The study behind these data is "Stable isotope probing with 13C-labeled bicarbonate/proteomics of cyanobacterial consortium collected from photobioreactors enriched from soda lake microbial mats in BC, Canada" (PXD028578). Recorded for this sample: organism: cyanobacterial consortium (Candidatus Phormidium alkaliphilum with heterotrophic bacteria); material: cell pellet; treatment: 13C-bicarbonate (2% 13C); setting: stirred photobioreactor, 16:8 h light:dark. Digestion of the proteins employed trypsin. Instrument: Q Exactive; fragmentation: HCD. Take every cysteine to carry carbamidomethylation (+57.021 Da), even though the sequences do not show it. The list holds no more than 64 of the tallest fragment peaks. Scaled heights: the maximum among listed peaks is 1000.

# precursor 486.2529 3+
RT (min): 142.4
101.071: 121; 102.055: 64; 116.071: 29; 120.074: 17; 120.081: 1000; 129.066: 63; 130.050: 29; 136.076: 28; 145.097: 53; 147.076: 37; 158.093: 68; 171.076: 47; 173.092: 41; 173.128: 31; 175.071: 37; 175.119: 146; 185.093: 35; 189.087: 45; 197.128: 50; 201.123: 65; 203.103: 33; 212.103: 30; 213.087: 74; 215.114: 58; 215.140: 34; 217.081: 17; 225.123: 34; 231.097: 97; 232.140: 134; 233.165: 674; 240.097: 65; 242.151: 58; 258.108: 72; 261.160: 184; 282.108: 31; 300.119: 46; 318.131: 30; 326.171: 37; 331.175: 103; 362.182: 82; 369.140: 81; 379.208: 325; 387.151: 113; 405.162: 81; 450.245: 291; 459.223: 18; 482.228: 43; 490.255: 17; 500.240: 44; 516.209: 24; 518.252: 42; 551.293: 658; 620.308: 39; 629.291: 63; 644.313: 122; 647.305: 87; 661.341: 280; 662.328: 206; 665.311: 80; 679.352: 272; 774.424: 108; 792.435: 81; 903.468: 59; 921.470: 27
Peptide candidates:
1. FLSSTEIQTAFGR | 99%
Modified residues: none | Chemical formula: C65H101N17O21 | Calculated monoisotopic mass: 1455.7358 Da | Mass error: +0.7 ppm | Measured neutral mass: 1455.737 Da | Order not fixed by the main ion series: F1-L2, S3-T5
Peak annotations:
175.119: y1
232.140: y2
379.208: y3
450.245: y4
551.293: y5
679.352: y6
792.435: y7
921.470: y8
261.160: b2
665.311: b6
158.093: y1-NH3
215.114: y2-NH3
362.182: y3-NH3
661.341: y6-H2O
662.328: y6-NH3
331.175: y6-H2O++
774.424: y7-H2O
903.468: y8-H2O
647.305: b6-H2O
233.165: a2
145.097: internal-TA-CO
147.076: internal-SS-CO
171.076: internal-ST-H2O
173.092: internal-TA
173.128: internal-LS-CO
175.071: internal-SS
189.087: internal-ST
201.123: internal-LS
203.103: internal-TE-CO
213.087: internal-TE-H2O
231.097: internal-TE
242.151: internal-IQ
300.119: internal-STE-H2O
318.131: internal-STE
405.162: internal-SSTE
101.071: imm(Q)
102.055: imm(E)
120.081: imm(F)